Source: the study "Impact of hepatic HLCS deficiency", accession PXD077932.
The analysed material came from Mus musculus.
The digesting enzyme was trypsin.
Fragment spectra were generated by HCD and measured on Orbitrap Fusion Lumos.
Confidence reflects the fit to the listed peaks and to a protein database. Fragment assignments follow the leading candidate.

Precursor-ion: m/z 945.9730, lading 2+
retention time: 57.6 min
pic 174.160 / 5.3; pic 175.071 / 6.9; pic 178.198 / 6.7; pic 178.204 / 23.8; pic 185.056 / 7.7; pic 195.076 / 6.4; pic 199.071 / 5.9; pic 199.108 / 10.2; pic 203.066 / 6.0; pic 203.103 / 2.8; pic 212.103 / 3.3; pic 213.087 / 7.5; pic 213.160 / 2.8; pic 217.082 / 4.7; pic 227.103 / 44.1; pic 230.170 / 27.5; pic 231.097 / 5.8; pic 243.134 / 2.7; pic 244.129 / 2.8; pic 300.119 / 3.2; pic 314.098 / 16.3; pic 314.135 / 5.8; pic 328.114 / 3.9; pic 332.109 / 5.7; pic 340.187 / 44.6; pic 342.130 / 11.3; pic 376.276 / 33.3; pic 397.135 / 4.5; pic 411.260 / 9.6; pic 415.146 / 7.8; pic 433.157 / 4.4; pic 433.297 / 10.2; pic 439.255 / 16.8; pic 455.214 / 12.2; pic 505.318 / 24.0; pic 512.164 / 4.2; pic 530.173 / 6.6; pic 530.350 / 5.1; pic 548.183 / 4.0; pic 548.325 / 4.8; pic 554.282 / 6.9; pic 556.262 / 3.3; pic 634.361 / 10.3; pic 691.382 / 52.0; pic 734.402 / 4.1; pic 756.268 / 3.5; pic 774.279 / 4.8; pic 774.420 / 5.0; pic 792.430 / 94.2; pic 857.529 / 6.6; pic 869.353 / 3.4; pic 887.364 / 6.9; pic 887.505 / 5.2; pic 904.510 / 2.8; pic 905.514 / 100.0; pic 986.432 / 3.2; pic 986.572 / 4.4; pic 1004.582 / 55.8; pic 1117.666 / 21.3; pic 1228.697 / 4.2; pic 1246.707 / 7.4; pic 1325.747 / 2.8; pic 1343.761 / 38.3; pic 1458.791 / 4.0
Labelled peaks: 376.28 = y1 +K(tmt), 505.32 = y2 +E, 634.36 = y3 +E, 691.38 = y4 +G, 792.43 = y5 +T, 905.51 = y6 +I, 1004.58 = y7 +V, 1117.67 = y8 +L, 1246.71 = y9 +E, 1343.76 = y10 +P, 1458.79 = y11 +D, 203.07 = b2 +DS, 332.11 = b3 +E, 433.16 = b4 +T, 548.18 = b5 +D, 774.28 = b7 +PE, 887.36 = b8 +L, 986.43 = b9 +V, 774.42 = y5-H2O, 887.51 = y6-H2O, 986.57 = y7-H2O, 1228.70 = y9-H2O, 1325.75 = y10-H2O, 185.06 = b2-H2O, 314.10 = b3-H2O, 415.15 = b4-H2O, 530.17 = b5-H2O, 756.27 = b7-H2O, 869.35 = b8-H2O, 175.07 = a2, 199.07 = SE-H2O internal, 199.11 = PE-CO internal, 203.10 = ET-CO internal, 213.09 = DP internal, 213.16 = LV internal, 217.08 = SE internal, 227.10 = PE internal, 231.10 = ET internal, 243.13 = EL internal, 314.14 = TDP internal, 340.19 = PEL internal, 342.13 = DPE internal, 439.26 = PELV internal, 455.21 = DPEL internal, 230.17 = intact tag
Best match: DSETDPELVITGEEK(tmt) [0.99]
Chemical formula: C77[13C]4H132N17[15N]O33
Calculated monoisotopic mass: 1889.9309 Da
Precursor mass error: +0.3 ppm
Bonds covered: 13 of 14
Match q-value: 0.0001
Source protein: Transport and Golgi organization protein 1 homolog (Mia3, Q8BI84)
Measured neutral mass: 1889.931 Da
Order not fixed by the main ion series: D1-S2